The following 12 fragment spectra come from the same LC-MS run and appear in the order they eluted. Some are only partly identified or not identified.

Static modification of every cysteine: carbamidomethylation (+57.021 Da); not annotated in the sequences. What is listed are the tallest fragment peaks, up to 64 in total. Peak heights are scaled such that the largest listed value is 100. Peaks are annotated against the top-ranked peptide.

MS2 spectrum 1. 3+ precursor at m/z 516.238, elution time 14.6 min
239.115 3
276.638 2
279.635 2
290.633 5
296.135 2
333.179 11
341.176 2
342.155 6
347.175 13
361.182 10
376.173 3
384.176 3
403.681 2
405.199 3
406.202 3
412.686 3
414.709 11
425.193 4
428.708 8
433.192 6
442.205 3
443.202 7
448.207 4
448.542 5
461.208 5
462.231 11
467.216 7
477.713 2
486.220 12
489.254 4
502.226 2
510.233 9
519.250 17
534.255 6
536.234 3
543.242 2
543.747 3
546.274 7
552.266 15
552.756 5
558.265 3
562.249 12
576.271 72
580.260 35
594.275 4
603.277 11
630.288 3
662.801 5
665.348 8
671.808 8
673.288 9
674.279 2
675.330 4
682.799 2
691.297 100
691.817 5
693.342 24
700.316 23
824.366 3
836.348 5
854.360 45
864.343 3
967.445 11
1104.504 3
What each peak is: 361.182 y3 | 462.231 y4 | 519.250 y5 | 576.271 y6 | 691.297 y7 | 854.360 y8 | 967.445 y9 | 1104.504 y10 | 552.756 y10²⁺ | 603.277 y11²⁺ | 671.808 y12²⁺ | 448.207 y12³⁺ | 700.316 y13²⁺ | 467.216 y13³⁺ | 342.155 b3 | 443.202 b4 | 580.260 b5 | 290.633 b5²⁺ | 693.342 b6 | 347.175 b6²⁺ | 428.708 b7²⁺ | 486.220 b8²⁺ | 543.242 b10²⁺ | 502.226 y5-NH3 | 558.265 y6-H2O | 279.635 y6-H2O²⁺ | 673.288 y7-H2O | 836.348 y8-H2O | 543.747 y10-H2O²⁺ | 594.275 y11-H2O²⁺ | 662.801 y12-H2O²⁺ | 425.193 b4-H2O | 562.249 b5-H2O | 675.330 b6-H2O | 552.266 a5 | 665.348 a6 | 510.233 prec-H2O³⁺ | 239.115 HT internal | 296.135 GHT internal | 376.173 HTH internal | 433.192 GHTH internal | 489.254 HTHL internal | 448.542 y12³⁺+i
Candidate: FGHTHLYDGGTGER
Confidence in the match: 75%
Could also be: none

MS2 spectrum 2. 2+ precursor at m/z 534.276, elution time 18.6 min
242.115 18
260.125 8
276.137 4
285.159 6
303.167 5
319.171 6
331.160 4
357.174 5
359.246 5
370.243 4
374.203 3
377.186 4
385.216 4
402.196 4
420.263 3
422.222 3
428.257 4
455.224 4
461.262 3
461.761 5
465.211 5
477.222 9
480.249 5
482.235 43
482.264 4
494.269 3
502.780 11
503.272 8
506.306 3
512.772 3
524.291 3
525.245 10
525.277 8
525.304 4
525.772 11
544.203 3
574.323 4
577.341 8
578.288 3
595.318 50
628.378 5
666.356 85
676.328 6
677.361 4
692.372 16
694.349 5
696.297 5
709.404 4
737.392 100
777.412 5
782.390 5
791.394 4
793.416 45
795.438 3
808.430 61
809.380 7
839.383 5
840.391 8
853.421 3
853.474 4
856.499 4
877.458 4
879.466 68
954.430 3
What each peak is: 319.171 y3 | 482.235 y4 | 595.318 y5 | 666.356 y6 | 737.392 y7 | 808.430 y8 | 879.466 y9 | 465.211 y4-NH3 | 578.288 y5-NH3
Candidate: DAAAAAIYGSR at M+2
Confidence in the match: 99%
Could also be: none

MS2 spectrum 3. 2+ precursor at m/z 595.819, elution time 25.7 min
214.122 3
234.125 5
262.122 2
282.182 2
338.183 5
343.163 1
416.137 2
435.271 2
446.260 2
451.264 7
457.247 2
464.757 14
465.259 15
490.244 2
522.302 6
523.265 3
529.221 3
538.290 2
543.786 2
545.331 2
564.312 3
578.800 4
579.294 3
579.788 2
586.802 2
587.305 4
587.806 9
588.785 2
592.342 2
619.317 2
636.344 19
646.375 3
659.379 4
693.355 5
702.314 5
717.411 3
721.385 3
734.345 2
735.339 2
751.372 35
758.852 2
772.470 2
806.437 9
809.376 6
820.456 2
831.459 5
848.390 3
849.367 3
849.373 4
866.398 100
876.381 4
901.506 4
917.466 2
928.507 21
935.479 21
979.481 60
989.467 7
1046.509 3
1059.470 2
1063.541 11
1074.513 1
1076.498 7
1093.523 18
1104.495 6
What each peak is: 446.260 y4 | 545.331 y5 | 646.375 y6 | 717.411 y7 | 831.459 y8 | 928.507 y9 | 464.757 y9²⁺ | 538.290 y10²⁺ | 262.122 b2 | 234.125 a2 | 586.802 prec-NH3²⁺ | 465.259 y9²⁺+i | 587.305 prec-NH3²⁺+i
Candidate: NFPNATVGIEK at M+1
Confidence in the match: 90%
Could also be: none

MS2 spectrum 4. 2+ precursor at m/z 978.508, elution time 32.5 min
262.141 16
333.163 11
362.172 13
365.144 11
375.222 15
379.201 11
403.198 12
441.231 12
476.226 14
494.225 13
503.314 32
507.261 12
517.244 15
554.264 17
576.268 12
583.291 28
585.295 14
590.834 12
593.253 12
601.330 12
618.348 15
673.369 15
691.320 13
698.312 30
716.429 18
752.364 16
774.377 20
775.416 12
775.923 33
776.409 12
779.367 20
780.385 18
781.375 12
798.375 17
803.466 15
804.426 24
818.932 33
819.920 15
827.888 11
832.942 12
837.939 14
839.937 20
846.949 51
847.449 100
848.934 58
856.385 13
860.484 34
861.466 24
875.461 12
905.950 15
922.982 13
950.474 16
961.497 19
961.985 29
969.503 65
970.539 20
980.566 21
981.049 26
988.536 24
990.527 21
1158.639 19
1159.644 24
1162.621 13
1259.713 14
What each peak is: 262.141 y2 | 375.222 y3 | 503.314 y4 | 618.348 y5 | 861.466 y8 | 1159.644 y11 | 673.369 y13²⁺ | 775.416 y15²⁺ | 818.932 y16²⁺ | 847.449 y17²⁺ | 698.312 b7 | 601.330 y5-NH3 | 779.367 b8-H2O | 969.503 prec-H2O²⁺
Candidate: YVGSGFSVGLQGSVN[Deamidated]KIDK
Confidence in the match: 55%
Could also be: YVGSGFSVGLQ[Deamidated]GSVNKIDK 15%; YVGSGFSVGLQGSVNKIDK at M+1 5%

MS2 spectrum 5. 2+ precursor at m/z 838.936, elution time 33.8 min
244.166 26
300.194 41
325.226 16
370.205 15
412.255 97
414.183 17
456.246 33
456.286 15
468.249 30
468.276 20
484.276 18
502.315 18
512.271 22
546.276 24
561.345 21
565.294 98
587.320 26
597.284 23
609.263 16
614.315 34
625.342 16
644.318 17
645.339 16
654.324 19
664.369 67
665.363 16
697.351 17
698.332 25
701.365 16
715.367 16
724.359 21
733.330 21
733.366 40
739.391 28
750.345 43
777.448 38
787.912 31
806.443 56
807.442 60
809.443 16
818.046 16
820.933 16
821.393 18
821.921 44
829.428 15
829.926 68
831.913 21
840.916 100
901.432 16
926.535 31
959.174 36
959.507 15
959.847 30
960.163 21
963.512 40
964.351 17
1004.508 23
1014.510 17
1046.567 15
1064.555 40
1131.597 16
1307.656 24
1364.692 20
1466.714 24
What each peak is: 244.166 y2 | 412.255 y4 | 926.535 y10 | 1307.656 y13 | 654.324 y13²⁺ | 1364.692 y14 | 739.391 y15²⁺ | 787.912 y16²⁺ | 456.246 b5 | 750.345 b7 | 645.339 y13-H2O²⁺ | 806.443 prec-CH4SO²⁺ | 829.428 prec-H2O²⁺ | 829.926 prec-NH3²⁺
Candidate: TPIGSFM[Oxidation]GGLSTVPAPK at M+1
Confidence in the match: 99%
Could also be: none

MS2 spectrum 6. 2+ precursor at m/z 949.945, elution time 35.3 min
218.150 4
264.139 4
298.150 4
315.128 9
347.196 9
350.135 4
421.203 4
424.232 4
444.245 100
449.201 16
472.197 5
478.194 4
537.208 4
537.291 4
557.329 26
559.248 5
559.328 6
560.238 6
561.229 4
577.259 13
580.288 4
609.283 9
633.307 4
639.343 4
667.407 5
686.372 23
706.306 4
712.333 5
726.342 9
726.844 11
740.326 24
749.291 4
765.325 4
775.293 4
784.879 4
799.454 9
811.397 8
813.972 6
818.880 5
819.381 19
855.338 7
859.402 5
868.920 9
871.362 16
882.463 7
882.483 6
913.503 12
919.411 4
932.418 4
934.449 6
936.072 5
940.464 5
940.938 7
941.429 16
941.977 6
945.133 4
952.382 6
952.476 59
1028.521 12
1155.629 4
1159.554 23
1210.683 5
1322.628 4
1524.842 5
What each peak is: 218.150 y2 | 347.196 y3 | 444.245 y4 | 557.329 y5 | 686.372 y6 | 799.454 y7 | 913.503 y8 | 1028.521 y9 | 1159.554 y10 | 580.288 y10²⁺ | 1322.628 y11 | 818.880 y14²⁺ | 449.201 b4 | 577.259 b5 | 740.326 b6 | 871.362 b7 | 859.402 y15-H2O²⁺ | 559.248 b5-H2O | 560.238 b5-NH3 | 712.333 a6 | 940.938 prec-H2O²⁺ | 941.429 prec-NH3²⁺ | 315.128 GEQ internal | 478.194 GEQY internal
Candidate: YVGEQYMN[Deamidated]NIELPEAK
Confidence in the match: 90%
Could also be: YVGEQYMNN[Deamidated]IELPEAK 5%
Too few site-determining ions to place the modification firmly.

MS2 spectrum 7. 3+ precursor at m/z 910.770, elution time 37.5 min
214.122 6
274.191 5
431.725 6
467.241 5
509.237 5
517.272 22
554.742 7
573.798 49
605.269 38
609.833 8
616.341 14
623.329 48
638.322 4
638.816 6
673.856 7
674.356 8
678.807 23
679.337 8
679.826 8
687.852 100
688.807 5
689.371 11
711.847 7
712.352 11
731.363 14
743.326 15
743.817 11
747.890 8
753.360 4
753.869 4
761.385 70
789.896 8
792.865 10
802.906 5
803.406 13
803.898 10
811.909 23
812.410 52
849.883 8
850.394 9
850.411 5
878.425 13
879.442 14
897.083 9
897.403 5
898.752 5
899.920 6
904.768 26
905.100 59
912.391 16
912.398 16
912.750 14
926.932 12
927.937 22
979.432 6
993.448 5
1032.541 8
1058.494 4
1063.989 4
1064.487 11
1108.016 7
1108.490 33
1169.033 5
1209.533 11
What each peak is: 274.191 y2 | 517.272 y4 | 616.341 y5 | 731.363 y6 | 878.425 y7 | 993.448 y8 | 1108.490 y9 | 554.742 y9²⁺ | 1209.533 y10 | 605.269 y10²⁺ | 678.807 y11²⁺ | 743.326 y12²⁺ | 792.865 y13²⁺ | 849.883 y14²⁺ | 431.725 b9²⁺ | 467.241 b10²⁺ | 1032.541 b11 | 573.798 b12²⁺ | 623.329 b13²⁺ | 687.852 b14²⁺ | 761.385 b15²⁺ | 811.909 b16²⁺ | 926.932 b18²⁺ | 679.337 b14-NH3²⁺ | 802.906 b16-H2O²⁺ | 803.406 b16-NH3²⁺ | 904.768 prec-H2O³⁺ | 905.100 prec-NH3³⁺
Candidate: VPVVGGHSEAVNVEFTN[Deamidated]DFDVNEVR
Confidence in the match: 98%
Could also be: none

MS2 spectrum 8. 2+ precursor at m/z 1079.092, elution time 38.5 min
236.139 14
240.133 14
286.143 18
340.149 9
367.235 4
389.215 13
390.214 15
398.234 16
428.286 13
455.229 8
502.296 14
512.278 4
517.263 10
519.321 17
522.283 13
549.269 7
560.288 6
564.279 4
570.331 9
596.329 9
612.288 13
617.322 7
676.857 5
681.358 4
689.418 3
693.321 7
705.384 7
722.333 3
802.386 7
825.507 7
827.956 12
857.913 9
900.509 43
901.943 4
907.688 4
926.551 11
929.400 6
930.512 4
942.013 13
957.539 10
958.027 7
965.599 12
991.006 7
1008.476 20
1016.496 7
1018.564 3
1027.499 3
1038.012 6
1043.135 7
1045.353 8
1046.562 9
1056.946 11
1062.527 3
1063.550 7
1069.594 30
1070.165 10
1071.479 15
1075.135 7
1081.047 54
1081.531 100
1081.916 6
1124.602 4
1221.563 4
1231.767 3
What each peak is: 389.215 y4 | 502.296 y5 | 825.507 y8 | 957.539 y19²⁺ | 1016.496 b10 | 827.956 b16²⁺ | 340.149 b3-H2O | 1069.594 prec-H2O²⁺
Candidate: EIDGGKETVSTTLPLIIGGQK at M+1
Confidence in the match: 35%
Could also be: none

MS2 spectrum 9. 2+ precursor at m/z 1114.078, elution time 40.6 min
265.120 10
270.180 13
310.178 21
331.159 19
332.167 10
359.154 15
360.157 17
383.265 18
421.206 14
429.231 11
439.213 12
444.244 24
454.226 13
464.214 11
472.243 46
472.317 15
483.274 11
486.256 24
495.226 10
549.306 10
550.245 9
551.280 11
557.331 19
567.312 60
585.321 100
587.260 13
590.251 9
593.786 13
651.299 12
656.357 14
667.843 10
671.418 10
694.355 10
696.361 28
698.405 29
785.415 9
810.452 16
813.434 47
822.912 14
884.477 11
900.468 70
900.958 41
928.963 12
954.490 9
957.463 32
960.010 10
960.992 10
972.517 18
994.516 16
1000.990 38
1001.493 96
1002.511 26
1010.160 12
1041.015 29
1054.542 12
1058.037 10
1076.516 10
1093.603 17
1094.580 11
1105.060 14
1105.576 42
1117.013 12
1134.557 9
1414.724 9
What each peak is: 310.178 y2 | 439.213 y3 | 567.312 y4 | 696.361 y5 | 994.516 y8 | 1093.603 y9 | 1414.724 y12 | 957.463 y17²⁺ | 1000.990 y18²⁺ | 429.231 b4 | 486.256 b5 | 585.321 b6 | 698.405 b7 | 813.434 b8 | 884.477 b9 | 1134.557 b11 | 1041.015 b19²⁺ | 421.206 y3-H2O | 557.331 a6 | 1105.060 prec-H2O²⁺ | 1105.576 prec-NH3²⁺ | 270.180 GVI internal | 359.154 SDGV internal | 464.214 SYVN internal | 550.245 EKQ[Deamidated]Y internal
Candidate: LLSDGVIDASYVNALEKQ[Deamidated]YK
Confidence in the match: 99%
Could also be: none

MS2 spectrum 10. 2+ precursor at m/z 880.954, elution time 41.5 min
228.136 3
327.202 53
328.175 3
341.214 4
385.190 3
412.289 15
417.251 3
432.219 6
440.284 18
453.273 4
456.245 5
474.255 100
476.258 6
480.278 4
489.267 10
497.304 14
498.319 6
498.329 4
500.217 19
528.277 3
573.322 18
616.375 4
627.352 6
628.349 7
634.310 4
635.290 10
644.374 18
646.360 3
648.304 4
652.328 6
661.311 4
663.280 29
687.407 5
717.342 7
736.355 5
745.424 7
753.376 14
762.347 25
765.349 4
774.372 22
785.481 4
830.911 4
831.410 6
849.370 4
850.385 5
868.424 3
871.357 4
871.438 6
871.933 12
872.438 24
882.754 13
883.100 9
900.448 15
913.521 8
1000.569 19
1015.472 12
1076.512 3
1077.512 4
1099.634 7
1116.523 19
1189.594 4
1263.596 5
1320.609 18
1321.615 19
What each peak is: 489.267 y4 | 652.328 y5 | 753.376 y6 | 900.448 y7 | 1015.472 y8 | 1116.523 y9 | 1263.596 y10 | 1320.609 y11 | 717.342 y12²⁺ | 774.372 y13²⁺ | 830.911 y14²⁺ | 327.202 b3 | 440.284 b4 | 497.304 b5 | 644.374 b6 | 745.424 b7 | 634.310 y5-H2O | 736.355 y6-NH3 | 480.278 b5-NH3 | 627.352 b6-NH3 | 412.289 a4 | 871.438 prec-H2O²⁺ | 871.933 prec-NH3²⁺ | 831.410 y14²⁺+i | 872.438 prec-NH3²⁺+i | 1321.615 y11+i
Candidate: VLNLGFTDFTYNEVK at M+1
Confidence in the match: 99%
Could also be: none

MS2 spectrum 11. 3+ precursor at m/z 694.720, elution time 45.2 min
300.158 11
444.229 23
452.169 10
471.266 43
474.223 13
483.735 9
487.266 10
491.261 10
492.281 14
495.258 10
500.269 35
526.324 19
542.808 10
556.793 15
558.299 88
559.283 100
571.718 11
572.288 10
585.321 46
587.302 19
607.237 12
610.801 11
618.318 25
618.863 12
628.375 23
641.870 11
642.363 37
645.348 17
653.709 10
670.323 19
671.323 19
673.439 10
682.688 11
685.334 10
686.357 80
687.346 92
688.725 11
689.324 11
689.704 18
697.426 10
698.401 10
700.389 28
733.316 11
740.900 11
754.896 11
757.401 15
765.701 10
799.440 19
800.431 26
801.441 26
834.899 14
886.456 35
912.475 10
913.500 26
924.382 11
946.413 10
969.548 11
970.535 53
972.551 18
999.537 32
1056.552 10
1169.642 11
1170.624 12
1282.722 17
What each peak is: 471.266 y4 | 558.299 y5 | 687.346 y6 | 800.431 y7 | 913.500 y8 | 970.535 y9 | 474.223 b4 | 587.302 b5 | 700.389 b6 | 757.401 b7 | 886.456 b8 | 999.537 b9 | 500.269 b9²⁺ | 1169.642 b11 | 585.321 b11²⁺ | 1282.722 b12 | 641.870 b12²⁺ | 698.401 b13²⁺ | 670.323 y6-NH3 | 491.261 b9-H2O²⁺ | 688.725 prec-H2O³⁺ | 300.158 IGE internal | 801.441 y7+i
Candidate: SKEELIGEIIGLLQ[Deamidated]SPAQR
Confidence in the match: 90%
Could also be: none

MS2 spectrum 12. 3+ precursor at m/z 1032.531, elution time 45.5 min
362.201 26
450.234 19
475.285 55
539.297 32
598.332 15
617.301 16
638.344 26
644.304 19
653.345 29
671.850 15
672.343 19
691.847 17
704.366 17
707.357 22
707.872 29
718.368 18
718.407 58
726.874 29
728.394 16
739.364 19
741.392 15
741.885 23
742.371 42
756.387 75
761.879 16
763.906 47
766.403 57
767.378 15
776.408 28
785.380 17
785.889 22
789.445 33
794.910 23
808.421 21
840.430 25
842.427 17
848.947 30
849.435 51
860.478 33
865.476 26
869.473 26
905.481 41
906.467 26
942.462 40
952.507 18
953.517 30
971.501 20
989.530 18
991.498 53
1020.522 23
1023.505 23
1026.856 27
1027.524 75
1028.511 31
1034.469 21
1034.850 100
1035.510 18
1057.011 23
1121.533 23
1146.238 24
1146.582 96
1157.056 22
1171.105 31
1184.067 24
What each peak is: 475.285 y4 | 638.344 y5 | 766.403 y6 | 865.476 y7 | 952.507 y8 | 756.387 b8 | 869.473 b9 | 739.364 b8-NH3 | 728.394 a8 | 953.517 y8+i
Candidate: ALESAGNILNTLDGALSTAENSSVQYSLQK at M+1
Confidence in the match: 55%
Could also be: none

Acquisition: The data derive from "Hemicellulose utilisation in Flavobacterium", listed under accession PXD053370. The specimen is from Flavobacterium sp. F52. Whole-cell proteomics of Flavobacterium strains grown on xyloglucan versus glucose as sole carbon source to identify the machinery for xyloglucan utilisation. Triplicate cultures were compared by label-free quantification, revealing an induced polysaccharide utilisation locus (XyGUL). Recorded for this sample: material: whole cells; medium: minimal A medium with glucose. Protease: trypsin. Instrument = Orbitrap Fusion.